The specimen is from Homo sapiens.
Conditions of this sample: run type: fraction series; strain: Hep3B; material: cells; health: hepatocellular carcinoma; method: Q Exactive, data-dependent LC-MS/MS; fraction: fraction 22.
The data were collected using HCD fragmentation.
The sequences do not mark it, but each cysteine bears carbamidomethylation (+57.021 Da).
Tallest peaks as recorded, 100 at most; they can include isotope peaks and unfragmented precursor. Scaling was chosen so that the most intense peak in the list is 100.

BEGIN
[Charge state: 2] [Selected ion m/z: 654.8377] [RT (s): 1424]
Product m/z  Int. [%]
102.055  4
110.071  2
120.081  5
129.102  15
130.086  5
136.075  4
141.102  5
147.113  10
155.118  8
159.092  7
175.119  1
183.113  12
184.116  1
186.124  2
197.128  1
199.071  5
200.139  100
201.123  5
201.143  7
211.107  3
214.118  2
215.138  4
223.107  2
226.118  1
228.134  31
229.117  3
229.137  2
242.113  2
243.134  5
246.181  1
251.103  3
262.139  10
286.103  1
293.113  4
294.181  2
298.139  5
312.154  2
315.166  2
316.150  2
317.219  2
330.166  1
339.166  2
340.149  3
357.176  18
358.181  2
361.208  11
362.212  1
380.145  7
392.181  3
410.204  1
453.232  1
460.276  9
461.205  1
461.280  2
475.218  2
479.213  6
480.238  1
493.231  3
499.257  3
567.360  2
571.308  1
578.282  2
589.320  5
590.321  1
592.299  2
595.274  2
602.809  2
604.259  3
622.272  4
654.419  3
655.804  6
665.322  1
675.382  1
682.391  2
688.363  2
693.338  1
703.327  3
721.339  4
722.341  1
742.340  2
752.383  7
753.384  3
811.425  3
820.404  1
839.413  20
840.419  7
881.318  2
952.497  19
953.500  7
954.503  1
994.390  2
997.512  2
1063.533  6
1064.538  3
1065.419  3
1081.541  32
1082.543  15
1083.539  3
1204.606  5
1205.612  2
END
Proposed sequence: NIELSYEVVDK
Probability: 0.99
PTMs: none; Calculated mass: 1307.6609 Da; Mass error: -0.0 ppm; Intensity explained: 77%; Backbone bonds with an ion: 9 of 10; Residues whose order the peaks leave open: N1-I2
What each peak is: immonium E (102.06), y1-H2O (129.10), y1-NH3 (130.09), immonium Y (136.08), y1 (147.11), internal-LS-H2O (183.11), internal-LS-H2O M+1 (184.12), a2 (200.14), internal-LS (201.12), a2 M+1 (201.14), b2-NH3 (211.11), internal-IE-CO (215.14), internal-SY-CO (223.11), b2 (228.13), internal-EV (229.12), b2 M+1 (229.14), internal-IE (243.13), internal-SY (251.10), y2 (262.14), internal-YE (293.11), internal-ELS-H2O (312.15), internal-ELS (330.17), b3-H2O (339.17), b3-NH3 (340.15), b3 (357.18), b3 M+1 (358.18), y3 (361.21), y3 M+1 (362.21), internal-SYE (380.15), internal-YEV (392.18), b4-NH3 (453.23), y4 (460.28), y4 M+1 (461.28), internal-SYEV (479.21), internal-ELSY (493.23), y5-H2O (571.31), y5 (589.32), y5 M+1 (590.32), b6-NH3 (703.33), y6 (752.38), y6 M+1 (753.38), y7 (839.41), y7 M+1 (840.42), y8 (952.50), y8 M+1 (953.50), y8 M+2 (954.50), y9-H2O (1063.53), y9-H2O M+1 (1064.54), y9 (1081.54), y9 M+1 (1082.54), y9 M+2 (1083.54)